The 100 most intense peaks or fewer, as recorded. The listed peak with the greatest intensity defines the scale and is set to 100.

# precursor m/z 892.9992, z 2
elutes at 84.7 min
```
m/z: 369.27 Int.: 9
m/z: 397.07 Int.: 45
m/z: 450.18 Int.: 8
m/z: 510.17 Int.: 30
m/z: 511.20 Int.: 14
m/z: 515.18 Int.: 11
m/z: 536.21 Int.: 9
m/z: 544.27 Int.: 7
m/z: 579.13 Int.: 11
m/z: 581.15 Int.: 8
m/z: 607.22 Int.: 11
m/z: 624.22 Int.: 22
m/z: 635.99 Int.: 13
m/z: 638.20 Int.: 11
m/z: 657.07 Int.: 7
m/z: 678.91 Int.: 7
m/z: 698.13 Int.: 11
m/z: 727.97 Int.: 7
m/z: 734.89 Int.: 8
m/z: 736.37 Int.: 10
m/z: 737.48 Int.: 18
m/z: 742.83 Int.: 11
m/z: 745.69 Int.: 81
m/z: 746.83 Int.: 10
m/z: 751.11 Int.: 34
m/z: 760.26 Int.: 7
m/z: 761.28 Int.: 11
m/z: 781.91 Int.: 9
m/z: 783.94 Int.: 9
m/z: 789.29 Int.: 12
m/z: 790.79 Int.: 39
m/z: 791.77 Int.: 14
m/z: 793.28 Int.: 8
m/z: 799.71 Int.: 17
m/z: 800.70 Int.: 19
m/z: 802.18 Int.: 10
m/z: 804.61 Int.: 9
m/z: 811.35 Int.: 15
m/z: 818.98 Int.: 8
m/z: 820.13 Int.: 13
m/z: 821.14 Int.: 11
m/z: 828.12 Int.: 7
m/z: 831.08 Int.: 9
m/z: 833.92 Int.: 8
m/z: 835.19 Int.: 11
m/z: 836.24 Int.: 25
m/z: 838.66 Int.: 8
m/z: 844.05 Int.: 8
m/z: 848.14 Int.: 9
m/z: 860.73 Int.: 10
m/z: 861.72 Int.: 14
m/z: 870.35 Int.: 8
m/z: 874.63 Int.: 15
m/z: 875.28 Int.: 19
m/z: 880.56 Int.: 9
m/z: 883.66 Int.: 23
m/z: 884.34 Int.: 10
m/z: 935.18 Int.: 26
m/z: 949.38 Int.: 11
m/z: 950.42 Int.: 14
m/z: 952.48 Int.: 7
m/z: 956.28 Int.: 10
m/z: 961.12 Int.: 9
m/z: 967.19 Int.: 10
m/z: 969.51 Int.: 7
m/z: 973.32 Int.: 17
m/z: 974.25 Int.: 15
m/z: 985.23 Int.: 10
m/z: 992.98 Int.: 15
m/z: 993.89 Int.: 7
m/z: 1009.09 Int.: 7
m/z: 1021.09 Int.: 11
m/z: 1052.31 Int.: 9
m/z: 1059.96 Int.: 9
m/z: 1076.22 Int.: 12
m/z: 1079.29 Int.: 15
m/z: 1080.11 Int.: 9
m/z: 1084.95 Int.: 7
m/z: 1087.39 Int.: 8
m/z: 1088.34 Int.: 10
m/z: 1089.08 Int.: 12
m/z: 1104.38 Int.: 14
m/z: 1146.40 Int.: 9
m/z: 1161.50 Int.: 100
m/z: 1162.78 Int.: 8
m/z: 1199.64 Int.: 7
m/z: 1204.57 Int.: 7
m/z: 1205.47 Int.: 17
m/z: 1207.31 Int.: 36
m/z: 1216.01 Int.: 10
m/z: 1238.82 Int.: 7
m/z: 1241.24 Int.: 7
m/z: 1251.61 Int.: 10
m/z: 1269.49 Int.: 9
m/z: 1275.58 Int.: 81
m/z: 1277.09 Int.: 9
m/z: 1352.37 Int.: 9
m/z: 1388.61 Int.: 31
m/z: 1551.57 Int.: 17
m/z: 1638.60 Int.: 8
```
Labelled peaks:
y3	397.07
y5	581.15
y6	638.20
y8	836.24
y9	950.42
y11	1161.50
y13	1388.61
y14^2	751.11
b6	624.22
b9	949.38
b12	1204.57
b6-17	607.22
y4 or b5	510.17
b13 or y12	1275.58
Candidate sequences:
#1 AIVLINPNNPTGALYSK - 0.99
Molecular formula: C81H133N21O24
Matched intensity: 29%
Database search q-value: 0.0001
Precursor neutral mass: 1783.984 Da
Order not fixed by the main ion series: A1-V3, I5-N6, P7-N8, P10-T11, A13-L14, Y15-K17

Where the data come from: Peptides were generated by digestion with trypsin. How were the spectra acquired? On Orbitrap Fusion Lumos, using CID. MS2 resolution: low (0.5 m/z tolerance).